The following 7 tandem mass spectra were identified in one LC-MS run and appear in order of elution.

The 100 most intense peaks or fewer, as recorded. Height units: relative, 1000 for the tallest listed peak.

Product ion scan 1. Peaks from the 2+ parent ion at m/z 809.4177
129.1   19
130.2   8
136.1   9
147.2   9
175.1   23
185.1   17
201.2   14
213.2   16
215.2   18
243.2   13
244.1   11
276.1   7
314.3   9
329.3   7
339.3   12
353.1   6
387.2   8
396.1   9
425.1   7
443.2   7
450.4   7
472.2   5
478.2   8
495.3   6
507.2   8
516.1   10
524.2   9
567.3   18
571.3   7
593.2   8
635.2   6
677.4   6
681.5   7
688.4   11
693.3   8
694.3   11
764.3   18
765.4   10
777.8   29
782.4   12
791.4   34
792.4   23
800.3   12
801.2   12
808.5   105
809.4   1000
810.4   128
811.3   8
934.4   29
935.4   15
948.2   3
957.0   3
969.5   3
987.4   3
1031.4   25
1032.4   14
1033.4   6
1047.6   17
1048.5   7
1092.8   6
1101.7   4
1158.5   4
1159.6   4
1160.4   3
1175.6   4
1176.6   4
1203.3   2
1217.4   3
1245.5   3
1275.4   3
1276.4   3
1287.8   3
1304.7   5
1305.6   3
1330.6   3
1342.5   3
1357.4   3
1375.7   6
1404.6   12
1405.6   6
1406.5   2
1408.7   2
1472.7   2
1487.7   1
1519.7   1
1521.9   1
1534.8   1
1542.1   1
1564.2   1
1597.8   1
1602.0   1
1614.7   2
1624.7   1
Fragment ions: y(1) at 147.2, y(2) at 276.1, y(6) at 677.4, y(7) at 764.3, y(9) at 934.4, y(10) at 1047.6, y(10)^2+ at 524.2, y(11) at 1175.6, y(12) at 1304.7, y(13) at 1375.7, y(13)^2+ at 688.4, b(2) at 243.2, b(3) at 314.3, b(4) at 443.2, b(5) at 571.3, b(13) at 1342.5, y(1)-18 at 129.1, y(3)-17 at 387.2, y(11)-17 at 1158.5, b(4)-18 at 425.1, a(2) at 215.2, precursor-18^2+ at 800.3, y(7) M+1 at 765.4, y(9) M+1 at 935.4, y(10) M+1 at 1048.5, y(11)-17 M+1 at 1159.6, y(11) M+1 at 1176.6, y(12) M+1 at 1305.6
Peptide matches:
#1 ELAEQLGLSTGDKEK - secure, 99%

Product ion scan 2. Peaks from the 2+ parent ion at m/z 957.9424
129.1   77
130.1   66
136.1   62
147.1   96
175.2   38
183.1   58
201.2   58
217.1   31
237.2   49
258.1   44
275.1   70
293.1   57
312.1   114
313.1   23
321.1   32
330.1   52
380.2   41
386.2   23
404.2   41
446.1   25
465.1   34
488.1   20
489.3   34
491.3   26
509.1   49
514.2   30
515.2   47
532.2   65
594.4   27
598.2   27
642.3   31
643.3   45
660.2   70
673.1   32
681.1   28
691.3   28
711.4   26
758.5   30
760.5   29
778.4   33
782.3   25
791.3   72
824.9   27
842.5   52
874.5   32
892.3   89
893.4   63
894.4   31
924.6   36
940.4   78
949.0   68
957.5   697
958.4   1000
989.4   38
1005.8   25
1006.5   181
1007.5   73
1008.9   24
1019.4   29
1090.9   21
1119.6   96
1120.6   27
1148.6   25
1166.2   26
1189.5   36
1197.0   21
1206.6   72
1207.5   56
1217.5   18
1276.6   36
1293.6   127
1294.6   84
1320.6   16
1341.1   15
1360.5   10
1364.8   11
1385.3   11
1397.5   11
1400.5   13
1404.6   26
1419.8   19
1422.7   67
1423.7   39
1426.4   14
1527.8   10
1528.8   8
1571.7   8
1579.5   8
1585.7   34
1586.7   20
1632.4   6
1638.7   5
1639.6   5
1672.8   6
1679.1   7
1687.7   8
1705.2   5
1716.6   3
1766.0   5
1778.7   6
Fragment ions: y(1) at 147.1, y(2) at 275.1, y(3) at 404.2, y(4) at 532.2, y(5) at 660.2, y(6) at 791.3, y(7) at 892.3, y(8) at 1006.5, y(9) at 1119.6, y(10) at 1206.6, y(11) at 1293.6, y(12) at 1422.7, y(13) at 1585.7, b(2) at 201.2, b(3) at 330.1, y(1)-18 at 129.1, y(2)-17 at 258.1, y(3)-18 at 386.2, y(4)-18 at 514.2, y(4)-17 at 515.2, y(5)-18 at 642.3, y(5)-17 at 643.3, y(8)-17 at 989.4, y(10)-17 at 1189.5, y(11)-17 at 1276.6, b(2)-18 at 183.1, b(3)-18 at 312.1, b(6)-18 at 691.3, b(7)-18 at 778.4, precursor-18^2+ at 949.0, imm(Y) at 136.1, y(7) M+1 at 893.4, y(8) M+1 at 1007.5, y(9) M+1 at 1120.6, y(10) M+1 at 1207.5, y(11) M+1 at 1294.6, y(12) M+1 at 1423.7, y(13) M+1 at 1586.7
Peptide matches:
#1 LSEYESSINTMQQEQK - secure, 99%

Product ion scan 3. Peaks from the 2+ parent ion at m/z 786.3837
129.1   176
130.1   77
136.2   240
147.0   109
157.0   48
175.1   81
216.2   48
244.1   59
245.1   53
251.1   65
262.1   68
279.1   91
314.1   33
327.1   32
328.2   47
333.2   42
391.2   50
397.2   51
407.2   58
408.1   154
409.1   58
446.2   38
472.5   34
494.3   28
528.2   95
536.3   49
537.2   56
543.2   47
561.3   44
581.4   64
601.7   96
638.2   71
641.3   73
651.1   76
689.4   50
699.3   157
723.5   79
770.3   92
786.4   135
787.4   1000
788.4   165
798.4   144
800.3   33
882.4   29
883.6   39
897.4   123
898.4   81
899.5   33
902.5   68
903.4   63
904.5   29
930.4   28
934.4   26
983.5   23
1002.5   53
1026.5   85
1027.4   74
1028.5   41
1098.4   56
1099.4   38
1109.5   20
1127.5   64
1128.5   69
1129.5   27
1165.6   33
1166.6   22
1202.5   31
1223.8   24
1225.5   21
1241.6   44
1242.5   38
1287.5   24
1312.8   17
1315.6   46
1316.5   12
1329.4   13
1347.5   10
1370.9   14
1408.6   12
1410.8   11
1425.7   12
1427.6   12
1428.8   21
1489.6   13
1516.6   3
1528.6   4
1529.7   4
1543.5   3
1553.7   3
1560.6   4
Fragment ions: y(1) at 147.0, y(2) at 262.1, y(3) at 333.2, y(4) at 446.2, y(5) at 561.3, y(6) at 689.4, y(8) at 902.5, b(2) at 279.1, b(3) at 408.1, b(12) at 1425.7, y(1)-18 at 129.1, y(2)-18 at 244.1, b(9)-17 at 1109.5, a(2) at 251.1, b(3) M+1 at 409.1
Peptide matches:
#1 YDEYVNVKDLADK - secure, 99%

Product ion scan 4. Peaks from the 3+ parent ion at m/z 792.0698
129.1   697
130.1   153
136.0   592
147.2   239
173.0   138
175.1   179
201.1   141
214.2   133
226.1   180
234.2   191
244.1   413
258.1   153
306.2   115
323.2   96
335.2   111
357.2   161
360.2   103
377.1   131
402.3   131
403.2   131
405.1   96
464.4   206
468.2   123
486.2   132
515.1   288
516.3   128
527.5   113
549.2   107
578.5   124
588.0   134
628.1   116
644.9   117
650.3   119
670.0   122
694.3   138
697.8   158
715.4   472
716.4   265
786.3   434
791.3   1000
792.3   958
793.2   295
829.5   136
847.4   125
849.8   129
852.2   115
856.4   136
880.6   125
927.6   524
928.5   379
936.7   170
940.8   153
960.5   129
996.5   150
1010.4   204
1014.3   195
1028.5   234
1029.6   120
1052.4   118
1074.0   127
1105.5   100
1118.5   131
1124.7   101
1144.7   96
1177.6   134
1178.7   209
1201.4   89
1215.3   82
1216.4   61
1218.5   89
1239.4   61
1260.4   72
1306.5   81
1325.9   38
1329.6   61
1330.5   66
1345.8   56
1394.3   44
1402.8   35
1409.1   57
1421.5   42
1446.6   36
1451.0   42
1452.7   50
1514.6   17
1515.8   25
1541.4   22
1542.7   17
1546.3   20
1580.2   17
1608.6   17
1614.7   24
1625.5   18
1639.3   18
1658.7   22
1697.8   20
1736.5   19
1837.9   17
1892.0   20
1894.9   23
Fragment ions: y(1) at 147.2, y(2) at 234.2, y(8) at 927.6, y(8)^2+ at 464.4, y(9) at 1028.5, y(9)^2+ at 515.1, y(12) at 1402.8, y(14) at 1614.7, y(16)^2+ at 936.7, b(10) at 1218.5, b(17)^2+ at 1014.3, y(1)-18 at 129.1, b(4)-17 at 486.2, b(12)-18^2+ at 715.4, b(14)^2+ or a(7) at 829.5, precursor-18^3+ at 786.3, y(8) M+1 at 928.5
Peptide matches:
#1 QSTWEKPDDMKTPIEQLLSK - probable, 95%

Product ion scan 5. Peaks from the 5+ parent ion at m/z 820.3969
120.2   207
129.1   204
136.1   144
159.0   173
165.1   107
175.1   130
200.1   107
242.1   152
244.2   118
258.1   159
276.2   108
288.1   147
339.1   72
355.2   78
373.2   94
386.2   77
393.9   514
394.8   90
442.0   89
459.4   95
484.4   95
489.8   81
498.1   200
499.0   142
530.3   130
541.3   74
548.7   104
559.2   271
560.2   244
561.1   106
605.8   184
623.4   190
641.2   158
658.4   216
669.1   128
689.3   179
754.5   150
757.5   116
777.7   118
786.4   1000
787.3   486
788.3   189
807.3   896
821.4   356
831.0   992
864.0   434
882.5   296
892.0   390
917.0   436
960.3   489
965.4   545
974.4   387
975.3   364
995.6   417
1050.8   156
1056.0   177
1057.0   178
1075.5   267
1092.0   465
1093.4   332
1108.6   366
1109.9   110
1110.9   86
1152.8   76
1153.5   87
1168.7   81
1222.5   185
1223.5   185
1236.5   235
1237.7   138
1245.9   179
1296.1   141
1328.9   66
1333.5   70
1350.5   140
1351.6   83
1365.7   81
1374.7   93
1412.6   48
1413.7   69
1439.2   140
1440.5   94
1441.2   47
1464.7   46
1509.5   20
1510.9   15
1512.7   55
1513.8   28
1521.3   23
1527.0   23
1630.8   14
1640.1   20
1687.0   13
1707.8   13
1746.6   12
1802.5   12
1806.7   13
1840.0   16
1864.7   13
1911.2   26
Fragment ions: y(1) at 175.1, y(4) at 560.2, y(5) at 689.3, y(6) at 786.4, y(6)^2+ at 393.9, y(7)^2+ at 459.4, y(8) at 974.4, y(9) at 1075.5, y(10) at 1222.5, y(31)^3+ at 1153.5, b(2) at 258.1, b(13) at 1512.7, b(18)^2+ at 1050.8, b(20)^2+ at 1152.8, b(21)^3+ at 807.3, b(22)^2+ at 1245.9, b(22)^3+ at 831.0, b(23)^3+ at 864.0, y(11)-18 at 1333.5, a(3) at 386.2, b(11) or b(22)-18^2+ at 1236.5, imm(F) at 120.2, imm(W) at 159.0, y(4) M+1 at 561.1, y(6) M+1 at 787.3, b(13) M+1 at 1513.8
Peptide matches:
#1 KERPEISPPSDFEHTIHVGFDAVTGEFTGMPEQWAR - secure, 98%

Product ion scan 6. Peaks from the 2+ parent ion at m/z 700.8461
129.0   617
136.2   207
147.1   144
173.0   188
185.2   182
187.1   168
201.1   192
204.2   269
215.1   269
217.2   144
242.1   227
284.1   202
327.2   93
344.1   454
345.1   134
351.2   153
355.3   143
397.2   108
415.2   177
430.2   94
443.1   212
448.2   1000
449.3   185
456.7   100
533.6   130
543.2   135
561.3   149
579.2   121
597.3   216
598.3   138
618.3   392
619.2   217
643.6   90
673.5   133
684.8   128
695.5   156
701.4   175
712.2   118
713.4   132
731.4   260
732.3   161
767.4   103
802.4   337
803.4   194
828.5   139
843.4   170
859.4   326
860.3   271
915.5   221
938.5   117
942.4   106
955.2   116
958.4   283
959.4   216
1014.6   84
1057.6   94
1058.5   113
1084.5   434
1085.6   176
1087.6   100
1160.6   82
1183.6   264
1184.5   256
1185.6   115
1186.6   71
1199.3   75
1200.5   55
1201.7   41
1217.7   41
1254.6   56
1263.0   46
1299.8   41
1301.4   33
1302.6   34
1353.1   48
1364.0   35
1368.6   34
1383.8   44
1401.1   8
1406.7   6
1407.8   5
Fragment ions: y(5) at 597.3, y(6) at 712.2, y(7) at 859.4, y(7)^2+ at 430.2, y(8) at 958.4, y(9) at 1057.6, y(11) at 1301.4, b(2) at 215.1, b(3) at 344.1, b(4) at 443.1, y(5)-18 at 579.2, a(2) at 187.1, a(4) at 415.2, y(8) M+1 at 959.4, y(11) M+1 at 1302.6
Peptide matches:
#1 VDEVVFDAGFFR - probable, 90%

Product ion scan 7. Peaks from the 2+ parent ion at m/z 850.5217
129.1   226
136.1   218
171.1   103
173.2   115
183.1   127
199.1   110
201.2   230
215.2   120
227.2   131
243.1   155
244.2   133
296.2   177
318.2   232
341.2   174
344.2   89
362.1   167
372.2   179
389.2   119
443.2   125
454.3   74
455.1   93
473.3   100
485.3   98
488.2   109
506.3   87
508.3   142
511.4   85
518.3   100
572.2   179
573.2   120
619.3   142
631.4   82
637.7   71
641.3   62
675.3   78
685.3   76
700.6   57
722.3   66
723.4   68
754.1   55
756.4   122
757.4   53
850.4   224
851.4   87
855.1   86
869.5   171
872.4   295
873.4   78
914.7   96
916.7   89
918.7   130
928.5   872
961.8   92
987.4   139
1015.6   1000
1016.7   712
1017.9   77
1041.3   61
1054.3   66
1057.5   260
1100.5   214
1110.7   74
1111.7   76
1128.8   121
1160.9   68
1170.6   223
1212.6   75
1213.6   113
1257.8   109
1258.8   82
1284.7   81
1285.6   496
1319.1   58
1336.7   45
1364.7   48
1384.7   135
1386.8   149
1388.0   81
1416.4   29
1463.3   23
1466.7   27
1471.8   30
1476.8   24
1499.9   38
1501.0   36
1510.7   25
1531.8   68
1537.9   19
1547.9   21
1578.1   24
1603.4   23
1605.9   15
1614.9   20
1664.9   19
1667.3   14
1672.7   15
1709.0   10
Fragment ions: y(6) at 722.3, y(8) at 918.7, y(9) at 1015.6, y(9)^2+ at 508.3, y(10) at 1128.8, y(11) at 1257.8, y(12) at 1386.8, y(13) at 1499.9, b(2) at 201.2, b(4) at 443.2, b(5) at 572.2, b(6) at 685.3, y(1)-18 at 129.1, y(2)-17 at 243.1, y(10)-18 at 1110.7, y(10)-17 at 1111.7, b(2)-18 at 183.1, b(3)-18 at 296.2, b(12)-18 at 1285.6, a(2) at 173.2, y(9) M+1 at 1016.7, y(11) M+1 at 1258.8, y(12) M+1 at 1388.0, y(13) M+1 at 1501.0
Peptide matches:
#1 VTLEELPPVLVLHLK - secure, 99%

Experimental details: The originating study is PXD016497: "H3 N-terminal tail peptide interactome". The sample was obtained from Xenopus laevis. Streptavidin beads carrying biotinylated H3.3 tail peptides incubated with interphase or mitotic egg extracts, washed, on-bead trypsin/LysC digestion, C18 StageTip desalting; RSLCnano nanoLC coupled to an Orbitrap Fusion Tribrid; Sequest HF search (Proteome Discoverer). Peptides were generated by digestion with trypsin. Fragment ions were generated by HCD. Fragments were measured at unit resolution, so match them within 0.5 m/z.